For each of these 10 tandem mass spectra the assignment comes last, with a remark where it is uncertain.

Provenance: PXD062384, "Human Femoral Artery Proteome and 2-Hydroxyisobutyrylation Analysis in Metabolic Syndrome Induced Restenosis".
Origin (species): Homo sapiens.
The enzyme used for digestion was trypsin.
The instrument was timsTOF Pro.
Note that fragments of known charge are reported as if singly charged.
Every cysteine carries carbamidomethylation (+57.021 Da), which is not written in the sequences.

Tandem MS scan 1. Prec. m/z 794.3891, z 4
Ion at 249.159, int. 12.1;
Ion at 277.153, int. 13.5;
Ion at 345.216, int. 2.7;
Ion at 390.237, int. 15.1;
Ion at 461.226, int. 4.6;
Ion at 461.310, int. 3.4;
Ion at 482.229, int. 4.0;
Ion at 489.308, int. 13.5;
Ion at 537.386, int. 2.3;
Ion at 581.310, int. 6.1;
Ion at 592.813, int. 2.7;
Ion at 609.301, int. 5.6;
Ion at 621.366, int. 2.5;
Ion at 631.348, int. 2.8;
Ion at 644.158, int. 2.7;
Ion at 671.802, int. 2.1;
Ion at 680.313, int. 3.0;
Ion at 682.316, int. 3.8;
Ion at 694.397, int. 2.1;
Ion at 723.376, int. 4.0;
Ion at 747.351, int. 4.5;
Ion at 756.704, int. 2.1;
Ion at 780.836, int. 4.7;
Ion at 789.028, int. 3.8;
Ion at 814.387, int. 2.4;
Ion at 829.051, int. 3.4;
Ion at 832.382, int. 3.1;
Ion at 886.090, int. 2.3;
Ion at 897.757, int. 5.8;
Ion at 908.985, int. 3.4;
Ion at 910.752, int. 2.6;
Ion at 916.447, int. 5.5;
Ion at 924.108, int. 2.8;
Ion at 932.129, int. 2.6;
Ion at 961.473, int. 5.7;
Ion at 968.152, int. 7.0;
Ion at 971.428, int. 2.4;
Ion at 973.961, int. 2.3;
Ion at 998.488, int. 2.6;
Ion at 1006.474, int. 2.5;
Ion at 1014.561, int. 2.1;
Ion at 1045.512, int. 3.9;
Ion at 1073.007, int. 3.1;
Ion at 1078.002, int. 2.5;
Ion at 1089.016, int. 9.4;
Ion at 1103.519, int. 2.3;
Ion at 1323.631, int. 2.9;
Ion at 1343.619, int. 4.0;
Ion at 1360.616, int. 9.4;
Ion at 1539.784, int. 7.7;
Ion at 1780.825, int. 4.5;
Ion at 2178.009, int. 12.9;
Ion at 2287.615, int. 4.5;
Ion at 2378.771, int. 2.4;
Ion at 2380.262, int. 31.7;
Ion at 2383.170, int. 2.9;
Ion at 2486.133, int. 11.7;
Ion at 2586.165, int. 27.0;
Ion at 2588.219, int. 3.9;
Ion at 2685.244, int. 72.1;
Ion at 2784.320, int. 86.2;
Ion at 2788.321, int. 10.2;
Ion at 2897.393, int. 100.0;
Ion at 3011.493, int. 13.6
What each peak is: 747.351 (y7), 1103.519 (y11), 1360.616 (y13), 1780.825 (y16), 1089.016 (y20^2), 2486.133 (y23), 1343.619 (y25^2), 3011.493 (y28), 277.153 (b2), 390.237 (b3), 489.308 (b4), 671.802 (y13-H2O^2), 1539.784 (b14-H2O), 249.159 (a2), 461.310 (a4)
Candidate peptides:
* YLIVVTDGHPLEGYKEPCGGLEDAVN(+0.98)EAK - about even, 60%
Neutral mass: 3173.527 Da

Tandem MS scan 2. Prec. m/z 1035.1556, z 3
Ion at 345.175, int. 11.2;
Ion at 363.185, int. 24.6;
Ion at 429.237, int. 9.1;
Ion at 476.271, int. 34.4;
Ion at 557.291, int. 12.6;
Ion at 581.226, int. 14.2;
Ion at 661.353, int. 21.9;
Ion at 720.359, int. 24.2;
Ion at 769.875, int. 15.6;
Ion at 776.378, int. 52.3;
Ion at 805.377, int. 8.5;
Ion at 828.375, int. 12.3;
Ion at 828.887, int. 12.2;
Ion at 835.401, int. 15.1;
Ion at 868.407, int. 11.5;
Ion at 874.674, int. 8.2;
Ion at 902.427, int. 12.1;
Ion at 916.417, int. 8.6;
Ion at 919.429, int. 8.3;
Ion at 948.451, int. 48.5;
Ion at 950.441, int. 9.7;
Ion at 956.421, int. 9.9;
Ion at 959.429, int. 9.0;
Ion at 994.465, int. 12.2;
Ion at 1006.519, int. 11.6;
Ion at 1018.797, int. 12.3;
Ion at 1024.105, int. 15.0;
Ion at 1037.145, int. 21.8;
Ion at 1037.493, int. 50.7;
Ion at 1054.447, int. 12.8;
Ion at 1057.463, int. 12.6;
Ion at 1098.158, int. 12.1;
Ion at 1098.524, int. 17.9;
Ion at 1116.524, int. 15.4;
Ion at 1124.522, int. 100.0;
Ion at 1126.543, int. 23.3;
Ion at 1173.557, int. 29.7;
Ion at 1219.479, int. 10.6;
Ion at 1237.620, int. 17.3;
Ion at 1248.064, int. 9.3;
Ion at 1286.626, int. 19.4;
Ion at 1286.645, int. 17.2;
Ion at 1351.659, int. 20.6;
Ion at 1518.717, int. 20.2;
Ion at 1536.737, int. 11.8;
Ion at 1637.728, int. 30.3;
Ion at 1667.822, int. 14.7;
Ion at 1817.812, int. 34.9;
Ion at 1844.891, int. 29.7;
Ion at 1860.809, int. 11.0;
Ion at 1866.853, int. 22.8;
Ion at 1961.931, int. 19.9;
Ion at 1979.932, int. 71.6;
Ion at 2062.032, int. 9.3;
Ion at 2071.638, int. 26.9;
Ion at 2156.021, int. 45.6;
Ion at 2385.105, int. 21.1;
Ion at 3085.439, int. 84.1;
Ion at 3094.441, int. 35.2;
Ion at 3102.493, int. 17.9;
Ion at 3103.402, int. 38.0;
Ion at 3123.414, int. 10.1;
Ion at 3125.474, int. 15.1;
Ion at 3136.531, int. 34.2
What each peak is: 363.185 (y3), 476.271 (y4), 661.353 (y6), 776.378 (y7), 1037.493 (y9), 1124.522 (y10), 1237.620 (y11), 1351.659 (y12), 1817.812 (y16), 994.465 (y18^2), 2156.021 (y20), 429.237 (b4), 557.291 (b5), 720.359 (b6), 948.451 (b8), 1116.524 (b10), 1173.557 (b11), 1286.645 (b12), 1536.737 (b14), 1866.853 (b17), 1979.932 (b18), 345.175 (y3-H2O), 1637.728 (y15-NH3), 1126.543 (y21-H2O^2), 1098.524 (b10-H2O), 1518.717 (b14-H2O), 1961.931 (b18-H2O)
Candidate peptides:
* VITN(+0.98)QYNNPAGLYSSENISNFN(+0.98)NALESK - highly likely, 90%
Monoisotopic mass: 3102.4418 Da
Explained intensity: 56%
Protein: PDZ and LIM domain protein 1 (PDLIM1, O00151)
Neutral mass: 3102.445 Da

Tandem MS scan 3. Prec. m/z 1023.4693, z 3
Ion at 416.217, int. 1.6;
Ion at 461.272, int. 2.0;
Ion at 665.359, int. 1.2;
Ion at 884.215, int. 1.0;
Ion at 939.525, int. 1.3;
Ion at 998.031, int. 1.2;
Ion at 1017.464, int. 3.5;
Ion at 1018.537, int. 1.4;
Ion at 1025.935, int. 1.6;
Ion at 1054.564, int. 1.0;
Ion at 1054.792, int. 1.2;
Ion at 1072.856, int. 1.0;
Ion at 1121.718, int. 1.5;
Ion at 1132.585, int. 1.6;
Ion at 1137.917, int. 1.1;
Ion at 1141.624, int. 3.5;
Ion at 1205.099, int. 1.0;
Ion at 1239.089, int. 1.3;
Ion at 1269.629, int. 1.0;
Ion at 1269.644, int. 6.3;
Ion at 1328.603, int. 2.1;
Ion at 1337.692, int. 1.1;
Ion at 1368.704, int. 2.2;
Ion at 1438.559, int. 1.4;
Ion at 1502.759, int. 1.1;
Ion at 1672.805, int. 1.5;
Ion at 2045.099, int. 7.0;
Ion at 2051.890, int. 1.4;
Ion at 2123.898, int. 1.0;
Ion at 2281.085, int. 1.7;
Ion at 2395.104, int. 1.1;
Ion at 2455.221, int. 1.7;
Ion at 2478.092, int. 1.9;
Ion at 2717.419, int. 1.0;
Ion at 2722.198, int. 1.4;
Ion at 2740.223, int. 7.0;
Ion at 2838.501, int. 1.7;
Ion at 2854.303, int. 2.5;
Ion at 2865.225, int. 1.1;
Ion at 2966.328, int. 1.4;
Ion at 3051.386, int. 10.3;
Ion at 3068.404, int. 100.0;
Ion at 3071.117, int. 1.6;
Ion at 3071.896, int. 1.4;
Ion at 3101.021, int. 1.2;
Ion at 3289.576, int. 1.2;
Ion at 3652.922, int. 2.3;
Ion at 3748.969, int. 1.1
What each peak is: 461.272 (y4), 1018.537 (y9), 1132.585 (y10), 1269.644 (y11), 1368.704 (y12), 2740.223 (y24), 416.217 (b4), 1025.935 (b18^2), 2722.198 (y24-H2O), 1438.559 (b13-H2O), 1017.464 (precursor-H2O^3), 3068.404 (precursor)
Candidate peptides:
* TNISDEESEQATEMLVHNAQNLMQSVK with a sodium ion in place of a proton (+21.982 Da); the site is not settled - about even, 40%
Neutral mass: 3067.386 Da

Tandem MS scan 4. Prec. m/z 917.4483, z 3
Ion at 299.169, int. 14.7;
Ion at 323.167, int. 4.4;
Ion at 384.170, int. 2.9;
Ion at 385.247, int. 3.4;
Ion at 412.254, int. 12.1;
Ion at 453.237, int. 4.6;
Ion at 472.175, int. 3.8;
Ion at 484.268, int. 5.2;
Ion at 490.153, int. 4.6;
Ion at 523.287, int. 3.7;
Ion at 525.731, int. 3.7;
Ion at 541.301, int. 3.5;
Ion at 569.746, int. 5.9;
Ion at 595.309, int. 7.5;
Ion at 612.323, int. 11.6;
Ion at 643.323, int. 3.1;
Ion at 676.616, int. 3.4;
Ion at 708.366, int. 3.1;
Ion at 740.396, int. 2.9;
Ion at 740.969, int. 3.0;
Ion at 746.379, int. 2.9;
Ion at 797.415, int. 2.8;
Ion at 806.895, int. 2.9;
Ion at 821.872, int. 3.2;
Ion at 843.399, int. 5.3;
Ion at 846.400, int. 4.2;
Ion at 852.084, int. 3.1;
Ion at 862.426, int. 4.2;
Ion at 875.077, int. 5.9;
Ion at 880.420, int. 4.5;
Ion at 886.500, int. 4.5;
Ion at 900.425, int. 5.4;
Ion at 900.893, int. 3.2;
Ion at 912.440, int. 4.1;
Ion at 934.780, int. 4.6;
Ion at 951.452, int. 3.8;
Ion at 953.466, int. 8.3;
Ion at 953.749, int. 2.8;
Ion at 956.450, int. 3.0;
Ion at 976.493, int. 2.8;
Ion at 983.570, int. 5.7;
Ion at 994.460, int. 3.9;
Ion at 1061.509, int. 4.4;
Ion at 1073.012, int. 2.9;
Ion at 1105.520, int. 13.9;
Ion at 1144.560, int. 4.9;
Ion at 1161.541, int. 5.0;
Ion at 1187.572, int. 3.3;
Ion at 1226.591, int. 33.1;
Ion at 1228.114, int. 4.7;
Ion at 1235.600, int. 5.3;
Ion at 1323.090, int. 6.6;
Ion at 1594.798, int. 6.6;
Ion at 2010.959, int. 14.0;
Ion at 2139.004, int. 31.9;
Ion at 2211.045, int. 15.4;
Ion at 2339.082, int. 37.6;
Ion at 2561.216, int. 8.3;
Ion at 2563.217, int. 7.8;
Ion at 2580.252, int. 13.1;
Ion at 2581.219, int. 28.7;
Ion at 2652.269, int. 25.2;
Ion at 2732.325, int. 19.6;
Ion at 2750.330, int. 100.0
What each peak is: 797.415 (y14^2), 2010.959 (y17), 2139.004 (y18), 1105.520 (y19^2), 2339.082 (y20), 1226.591 (y21^2), 2580.252 (y22), 299.169 (b3), 412.254 (b4), 541.301 (b5), 612.323 (b6), 740.396 (b7), 900.425 (b8), 1061.509 (y18-NH3^2), 1161.541 (y20-NH3^2), 2563.217 (y22-NH3), 523.287 (b5-H2O), 595.309 (b6-NH3), 2750.330 (precursor)
Candidate peptides:
* VAQLEAQCQEPCKD(-18.01)TVQIHDITGK - less likely, 15%
* VAQLEAQCQEPCKDTVQIHD(-18.01)ITGK - less likely, 10%
The peaks do not settle the modification site.
Neutral mass: 2749.323 Da

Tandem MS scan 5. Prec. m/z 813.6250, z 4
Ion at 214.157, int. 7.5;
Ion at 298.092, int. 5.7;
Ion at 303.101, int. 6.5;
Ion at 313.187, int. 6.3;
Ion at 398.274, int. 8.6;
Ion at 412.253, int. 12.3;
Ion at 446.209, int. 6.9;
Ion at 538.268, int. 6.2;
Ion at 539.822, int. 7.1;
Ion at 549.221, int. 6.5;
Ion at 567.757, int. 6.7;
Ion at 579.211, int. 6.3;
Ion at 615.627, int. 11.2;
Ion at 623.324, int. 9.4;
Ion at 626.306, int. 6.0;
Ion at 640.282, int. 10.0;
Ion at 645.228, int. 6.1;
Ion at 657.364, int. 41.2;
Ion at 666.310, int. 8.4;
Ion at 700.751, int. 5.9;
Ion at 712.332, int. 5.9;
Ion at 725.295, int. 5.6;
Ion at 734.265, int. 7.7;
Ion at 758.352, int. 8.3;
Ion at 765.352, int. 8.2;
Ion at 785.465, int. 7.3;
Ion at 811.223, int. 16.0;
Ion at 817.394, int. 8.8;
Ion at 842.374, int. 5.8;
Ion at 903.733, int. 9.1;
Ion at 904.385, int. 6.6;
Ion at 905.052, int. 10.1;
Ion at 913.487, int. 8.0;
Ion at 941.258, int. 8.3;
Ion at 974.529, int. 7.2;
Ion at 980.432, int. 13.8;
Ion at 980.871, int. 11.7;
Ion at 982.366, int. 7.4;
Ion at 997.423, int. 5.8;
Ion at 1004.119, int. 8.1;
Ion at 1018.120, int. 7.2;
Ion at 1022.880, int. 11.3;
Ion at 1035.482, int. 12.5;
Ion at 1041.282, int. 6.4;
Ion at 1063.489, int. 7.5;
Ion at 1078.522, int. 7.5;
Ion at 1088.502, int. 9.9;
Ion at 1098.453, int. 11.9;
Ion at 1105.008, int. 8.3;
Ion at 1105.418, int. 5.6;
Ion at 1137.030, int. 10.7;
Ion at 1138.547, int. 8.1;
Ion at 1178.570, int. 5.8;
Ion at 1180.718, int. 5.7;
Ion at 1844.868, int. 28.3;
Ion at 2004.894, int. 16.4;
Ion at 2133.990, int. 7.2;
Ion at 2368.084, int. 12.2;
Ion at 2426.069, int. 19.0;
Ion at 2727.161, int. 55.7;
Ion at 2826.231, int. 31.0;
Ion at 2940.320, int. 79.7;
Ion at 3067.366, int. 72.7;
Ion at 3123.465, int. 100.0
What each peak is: none made
Candidate peptides: none found
Neutral mass: 3250.471 Da

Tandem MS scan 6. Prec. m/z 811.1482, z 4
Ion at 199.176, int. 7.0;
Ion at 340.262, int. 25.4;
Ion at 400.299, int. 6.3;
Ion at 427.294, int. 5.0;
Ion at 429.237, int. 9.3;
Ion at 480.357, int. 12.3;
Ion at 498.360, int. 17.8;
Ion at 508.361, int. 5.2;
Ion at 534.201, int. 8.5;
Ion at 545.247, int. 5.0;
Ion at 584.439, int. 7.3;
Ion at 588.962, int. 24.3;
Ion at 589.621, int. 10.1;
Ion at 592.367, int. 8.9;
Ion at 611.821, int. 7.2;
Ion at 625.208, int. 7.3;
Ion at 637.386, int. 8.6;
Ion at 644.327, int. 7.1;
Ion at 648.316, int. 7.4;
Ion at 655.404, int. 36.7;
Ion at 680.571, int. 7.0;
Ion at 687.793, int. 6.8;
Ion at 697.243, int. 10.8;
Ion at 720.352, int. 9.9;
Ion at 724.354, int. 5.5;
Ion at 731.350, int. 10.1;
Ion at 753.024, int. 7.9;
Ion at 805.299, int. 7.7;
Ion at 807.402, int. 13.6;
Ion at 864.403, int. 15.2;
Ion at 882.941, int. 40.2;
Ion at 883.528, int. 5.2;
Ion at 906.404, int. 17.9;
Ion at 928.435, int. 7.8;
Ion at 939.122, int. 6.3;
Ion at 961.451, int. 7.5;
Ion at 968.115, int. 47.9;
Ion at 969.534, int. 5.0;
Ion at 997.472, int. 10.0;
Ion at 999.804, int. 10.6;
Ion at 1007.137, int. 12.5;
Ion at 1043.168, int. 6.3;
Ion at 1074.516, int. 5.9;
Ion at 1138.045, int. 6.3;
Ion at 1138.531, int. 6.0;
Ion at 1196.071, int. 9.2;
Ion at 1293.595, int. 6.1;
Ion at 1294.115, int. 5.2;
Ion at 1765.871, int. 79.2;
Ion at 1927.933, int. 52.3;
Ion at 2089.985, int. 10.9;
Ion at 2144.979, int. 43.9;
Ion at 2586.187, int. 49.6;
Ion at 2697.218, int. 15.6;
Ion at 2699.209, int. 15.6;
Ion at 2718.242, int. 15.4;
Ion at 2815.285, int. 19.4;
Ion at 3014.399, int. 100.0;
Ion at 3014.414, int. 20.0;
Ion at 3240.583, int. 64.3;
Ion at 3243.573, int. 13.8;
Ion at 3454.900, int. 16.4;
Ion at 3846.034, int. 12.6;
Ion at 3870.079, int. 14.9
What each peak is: 928.435 (y7), 720.352 (y11^2), 882.941 (y14^2), 588.962 (y14^3), 1927.933 (y15), 2144.979 (y17), 2586.187 (y21), 1293.595 (y21^2), 3014.399 (y25), 1043.168 (y26^3), 340.262 (b3), 427.294 (b4), 655.404 (b6), 2697.218 (y22-H2O), 637.386 (b6-H2O), 1074.516 (b19-H2O^2), 3240.583 (precursor), 429.237 (int(LSVE))
Candidate peptides:
* ILLSVEPTDQGCYPLN(+0.98)NHLFCKPCHVK picked at isotope +1 - about even, 45%
Neutral mass: 3240.564 Da (M+1 peak)

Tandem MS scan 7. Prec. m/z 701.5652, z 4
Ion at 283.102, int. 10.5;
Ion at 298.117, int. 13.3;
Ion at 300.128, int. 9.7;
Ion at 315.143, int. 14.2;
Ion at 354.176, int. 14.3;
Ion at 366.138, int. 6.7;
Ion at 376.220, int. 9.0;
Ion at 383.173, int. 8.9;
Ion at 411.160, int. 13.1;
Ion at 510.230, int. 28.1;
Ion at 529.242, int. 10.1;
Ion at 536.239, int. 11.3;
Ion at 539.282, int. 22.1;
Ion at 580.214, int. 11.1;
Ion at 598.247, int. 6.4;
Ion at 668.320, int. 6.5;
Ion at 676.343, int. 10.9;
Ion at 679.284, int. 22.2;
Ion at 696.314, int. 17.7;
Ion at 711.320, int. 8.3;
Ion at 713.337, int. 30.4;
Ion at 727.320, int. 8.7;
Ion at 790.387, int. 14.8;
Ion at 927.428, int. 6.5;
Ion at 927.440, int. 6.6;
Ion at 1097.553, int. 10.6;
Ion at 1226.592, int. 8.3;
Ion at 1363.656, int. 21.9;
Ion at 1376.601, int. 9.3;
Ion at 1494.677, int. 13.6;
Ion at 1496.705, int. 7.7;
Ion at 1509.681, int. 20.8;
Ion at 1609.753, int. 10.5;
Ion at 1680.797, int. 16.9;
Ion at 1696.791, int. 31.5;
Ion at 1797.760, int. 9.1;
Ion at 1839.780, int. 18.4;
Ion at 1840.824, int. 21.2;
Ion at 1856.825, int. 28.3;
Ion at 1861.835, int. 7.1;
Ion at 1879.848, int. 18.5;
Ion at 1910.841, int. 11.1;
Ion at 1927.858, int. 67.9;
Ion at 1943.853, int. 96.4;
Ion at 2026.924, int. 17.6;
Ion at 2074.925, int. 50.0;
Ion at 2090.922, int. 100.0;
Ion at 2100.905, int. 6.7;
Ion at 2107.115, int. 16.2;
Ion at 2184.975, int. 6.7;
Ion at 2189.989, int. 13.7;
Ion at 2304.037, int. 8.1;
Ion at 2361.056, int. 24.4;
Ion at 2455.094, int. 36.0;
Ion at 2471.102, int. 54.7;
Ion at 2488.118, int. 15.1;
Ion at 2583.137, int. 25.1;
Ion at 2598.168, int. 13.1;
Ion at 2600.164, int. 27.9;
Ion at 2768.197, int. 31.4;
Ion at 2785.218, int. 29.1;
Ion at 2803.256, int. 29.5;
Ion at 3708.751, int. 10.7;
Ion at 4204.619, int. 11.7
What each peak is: 376.220 (y3), 539.282 (y4), 676.343 (y5), 790.387 (y6), 927.440 (y7), 315.143 (b2), 2471.102 (y21-H2O), 298.117 (b2-NH3)
Candidate peptides:
* WQQ(+0.98)GN(+0.98)VFSCSVMHEALHNHYTQK - about even, 55%
* WQQGN(+0.98)VFSCSVMHEALHN(+0.98)HYTQK - less likely, 20%
* WQEGNVFSCSVMHEALHNHYTQK picked at isotope +1 - less likely, 5%
* WQQGNVFSCSVMHEALHN(+0.98)HYTQK picked at isotope +1 - less likely, 5%
Neutral mass: 2802.232 Da

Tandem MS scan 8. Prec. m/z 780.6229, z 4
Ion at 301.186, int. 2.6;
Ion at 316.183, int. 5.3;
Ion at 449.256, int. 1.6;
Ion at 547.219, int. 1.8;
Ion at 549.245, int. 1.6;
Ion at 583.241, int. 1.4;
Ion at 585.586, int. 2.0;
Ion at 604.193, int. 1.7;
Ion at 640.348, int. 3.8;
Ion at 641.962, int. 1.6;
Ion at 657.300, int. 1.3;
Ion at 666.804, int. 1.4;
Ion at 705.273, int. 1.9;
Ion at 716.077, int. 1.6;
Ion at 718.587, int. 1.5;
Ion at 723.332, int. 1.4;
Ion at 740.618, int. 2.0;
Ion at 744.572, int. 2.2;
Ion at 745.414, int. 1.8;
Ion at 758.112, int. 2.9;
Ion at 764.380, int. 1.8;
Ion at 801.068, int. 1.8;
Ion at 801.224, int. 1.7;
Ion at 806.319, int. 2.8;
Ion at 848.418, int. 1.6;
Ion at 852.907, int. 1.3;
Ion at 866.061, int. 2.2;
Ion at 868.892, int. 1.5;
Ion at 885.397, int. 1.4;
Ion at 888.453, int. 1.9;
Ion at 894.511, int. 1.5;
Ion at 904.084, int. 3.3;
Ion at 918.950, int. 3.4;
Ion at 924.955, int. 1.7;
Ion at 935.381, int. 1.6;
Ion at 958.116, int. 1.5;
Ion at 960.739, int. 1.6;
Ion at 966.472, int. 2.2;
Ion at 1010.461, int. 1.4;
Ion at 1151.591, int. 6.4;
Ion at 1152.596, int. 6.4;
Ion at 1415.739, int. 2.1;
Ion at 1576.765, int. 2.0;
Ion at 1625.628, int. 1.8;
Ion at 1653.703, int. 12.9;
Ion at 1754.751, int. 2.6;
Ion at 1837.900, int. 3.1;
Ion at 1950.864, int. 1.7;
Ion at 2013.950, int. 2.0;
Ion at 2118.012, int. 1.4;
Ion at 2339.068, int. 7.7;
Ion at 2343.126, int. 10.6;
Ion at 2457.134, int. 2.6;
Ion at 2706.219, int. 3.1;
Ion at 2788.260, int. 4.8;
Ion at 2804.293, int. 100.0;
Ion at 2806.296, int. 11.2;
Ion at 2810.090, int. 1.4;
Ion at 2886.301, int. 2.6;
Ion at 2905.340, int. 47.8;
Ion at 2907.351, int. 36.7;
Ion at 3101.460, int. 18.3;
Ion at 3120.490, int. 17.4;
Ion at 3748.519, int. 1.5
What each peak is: 301.186 (y3), 894.511 (y8), 1151.591 (y10), 640.348 (y11^2), 1576.765 (y13), 918.950 (y15^2), 2804.293 (y25), 2905.340 (y26), 316.183 (b3), 1950.864 (b18-H2O), 549.245 (int(KPCY)), 1152.596 (y10+i)
Candidate peptides:
* TLTPGGHAEHD(-18.01)GQPYCHKPCYGILFGPK - less likely, 25%
* TLTPGGHAE(-18.01)HDGQPYCHKPCYGILFGPK - less likely, 10%
The peaks do not settle the modification site.
Neutral mass: 3118.462 Da

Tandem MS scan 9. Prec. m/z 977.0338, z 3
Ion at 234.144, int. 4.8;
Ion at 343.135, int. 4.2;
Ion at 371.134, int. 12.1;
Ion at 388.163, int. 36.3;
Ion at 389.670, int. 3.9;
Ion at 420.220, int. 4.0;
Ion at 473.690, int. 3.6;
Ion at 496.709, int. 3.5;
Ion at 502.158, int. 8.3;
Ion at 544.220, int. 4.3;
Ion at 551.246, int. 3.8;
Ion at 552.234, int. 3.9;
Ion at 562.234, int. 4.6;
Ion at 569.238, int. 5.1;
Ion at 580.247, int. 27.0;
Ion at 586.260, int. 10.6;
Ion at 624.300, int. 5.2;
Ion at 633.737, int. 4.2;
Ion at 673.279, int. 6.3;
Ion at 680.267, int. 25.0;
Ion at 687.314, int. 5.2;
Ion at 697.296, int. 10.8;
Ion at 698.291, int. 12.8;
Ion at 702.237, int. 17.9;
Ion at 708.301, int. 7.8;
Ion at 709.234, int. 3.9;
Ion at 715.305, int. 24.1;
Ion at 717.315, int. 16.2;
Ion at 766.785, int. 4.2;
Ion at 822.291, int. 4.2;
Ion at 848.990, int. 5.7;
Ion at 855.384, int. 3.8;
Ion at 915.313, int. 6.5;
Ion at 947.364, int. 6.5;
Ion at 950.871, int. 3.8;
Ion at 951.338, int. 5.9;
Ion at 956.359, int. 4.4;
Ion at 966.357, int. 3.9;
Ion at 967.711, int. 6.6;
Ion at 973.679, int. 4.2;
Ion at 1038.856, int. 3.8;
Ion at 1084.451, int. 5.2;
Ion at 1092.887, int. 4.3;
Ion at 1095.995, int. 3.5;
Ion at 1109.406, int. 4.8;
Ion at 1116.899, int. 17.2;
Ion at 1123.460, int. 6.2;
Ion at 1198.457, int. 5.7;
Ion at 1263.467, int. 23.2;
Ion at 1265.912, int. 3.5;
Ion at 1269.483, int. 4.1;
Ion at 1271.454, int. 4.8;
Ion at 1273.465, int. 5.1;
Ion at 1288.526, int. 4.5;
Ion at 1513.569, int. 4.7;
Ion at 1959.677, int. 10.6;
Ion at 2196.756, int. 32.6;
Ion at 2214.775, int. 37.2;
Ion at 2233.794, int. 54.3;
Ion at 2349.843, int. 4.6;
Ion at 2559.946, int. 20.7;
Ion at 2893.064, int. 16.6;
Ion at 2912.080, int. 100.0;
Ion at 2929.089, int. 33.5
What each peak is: none made
Candidate peptides: no reliable match
Neutral mass: 2928.080 Da

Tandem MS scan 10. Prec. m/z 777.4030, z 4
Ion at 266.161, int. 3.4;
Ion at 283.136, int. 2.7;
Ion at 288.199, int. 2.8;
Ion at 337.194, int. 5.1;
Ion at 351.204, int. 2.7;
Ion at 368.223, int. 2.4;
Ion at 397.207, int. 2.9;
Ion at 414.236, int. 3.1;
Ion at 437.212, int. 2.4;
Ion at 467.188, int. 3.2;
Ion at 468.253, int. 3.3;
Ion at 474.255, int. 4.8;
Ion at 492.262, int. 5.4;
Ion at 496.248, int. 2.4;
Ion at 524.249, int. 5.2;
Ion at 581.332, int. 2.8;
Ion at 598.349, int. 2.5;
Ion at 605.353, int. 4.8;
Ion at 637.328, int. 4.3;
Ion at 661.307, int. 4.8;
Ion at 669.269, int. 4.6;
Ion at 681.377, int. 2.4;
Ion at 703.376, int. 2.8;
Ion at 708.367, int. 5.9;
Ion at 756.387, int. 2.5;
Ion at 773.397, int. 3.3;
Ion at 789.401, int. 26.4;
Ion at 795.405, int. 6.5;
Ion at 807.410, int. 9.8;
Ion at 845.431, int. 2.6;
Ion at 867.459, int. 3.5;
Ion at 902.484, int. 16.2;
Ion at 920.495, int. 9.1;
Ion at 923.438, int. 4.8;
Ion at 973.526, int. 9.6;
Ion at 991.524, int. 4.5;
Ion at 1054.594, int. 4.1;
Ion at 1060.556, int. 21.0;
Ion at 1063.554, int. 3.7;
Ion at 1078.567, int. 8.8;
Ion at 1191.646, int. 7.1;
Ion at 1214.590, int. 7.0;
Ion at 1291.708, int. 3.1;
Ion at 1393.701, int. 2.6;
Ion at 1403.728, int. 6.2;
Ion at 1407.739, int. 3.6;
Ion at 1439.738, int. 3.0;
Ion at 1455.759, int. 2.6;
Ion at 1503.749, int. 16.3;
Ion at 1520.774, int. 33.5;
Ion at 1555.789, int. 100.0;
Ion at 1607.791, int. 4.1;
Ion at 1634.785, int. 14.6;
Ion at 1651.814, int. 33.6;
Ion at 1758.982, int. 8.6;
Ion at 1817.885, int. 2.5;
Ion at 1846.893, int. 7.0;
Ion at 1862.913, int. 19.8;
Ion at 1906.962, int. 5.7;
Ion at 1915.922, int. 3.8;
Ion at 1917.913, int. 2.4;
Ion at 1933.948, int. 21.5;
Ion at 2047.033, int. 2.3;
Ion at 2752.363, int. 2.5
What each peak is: 492.262 (y4), 605.353 (y5), 807.410 (y7), 920.495 (y8), 991.524 (y9), 1060.556 (y10), 1455.759 (y14), 1915.922 (y18), 414.236 (b4), 598.349 (b6), 1054.594 (b11), 1191.646 (b12), 703.376 (b14^2), 1520.774 (b15), 1651.814 (b16), 1862.913 (b18), 1933.948 (b19), 2047.033 (b20), 2752.363 (b27), 266.161 (y2-H2O), 474.255 (y4-H2O), 789.401 (y7-H2O), 902.484 (y8-H2O), 973.526 (y9-H2O), 397.207 (b4-NH3), 468.253 (b5-NH3), 581.332 (b6-NH3), 867.459 (b9-NH3), 1503.749 (b15-NH3), 1634.785 (b16-NH3), 923.438 (b18-NH3^2), 437.212 (int(DLHA)), 467.188 (int(HVDD))
Candidate peptides:
* KVADALTNAVAHVDDMPNALS(-18.01)ALSDLHAHK - more likely than not, 65%
* KVADALTNAVAHVDDMPNALSALSD(-18.01)LHAHK - less likely, 10%
* KVADALTNAVAHVDDMPNALSALS(-18.01)DLHAHK - less likely, 10%
The peaks do not settle the modification site.
Neutral mass: 3105.583 Da